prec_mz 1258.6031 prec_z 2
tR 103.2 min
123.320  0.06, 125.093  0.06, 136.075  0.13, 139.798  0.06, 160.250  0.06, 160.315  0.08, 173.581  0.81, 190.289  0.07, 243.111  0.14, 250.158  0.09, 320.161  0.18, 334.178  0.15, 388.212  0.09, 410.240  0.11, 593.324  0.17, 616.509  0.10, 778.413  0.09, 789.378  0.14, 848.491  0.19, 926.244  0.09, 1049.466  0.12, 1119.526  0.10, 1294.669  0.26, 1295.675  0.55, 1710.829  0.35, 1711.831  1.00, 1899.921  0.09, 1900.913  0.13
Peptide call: GQGVYLGMPGC[+45.9877]LPAYDALAGEFIK
Confidence in the match: 60%
Other candidates: anything else (prob. 40%)
Fragment matches: y5 (593.324), y8 (848.491), y12 (1294.669), y16 (1710.829), b3 (243.111), internal GVY (320.161), internal YLG (334.178), immonium Y (136.075)

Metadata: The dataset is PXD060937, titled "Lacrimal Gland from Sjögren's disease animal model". Biological source: Mus musculus. Sample conditions: material: lacrimal gland; strain: BALB/c; health: healthy control; time: 38 weeks of age; extract: urea lysate, S-Trap tryptic digest. The proteins were cleaved with trypsin. The measurements used Orbitrap Fusion ETD as the mass spectrometer and HCD for fragmentation.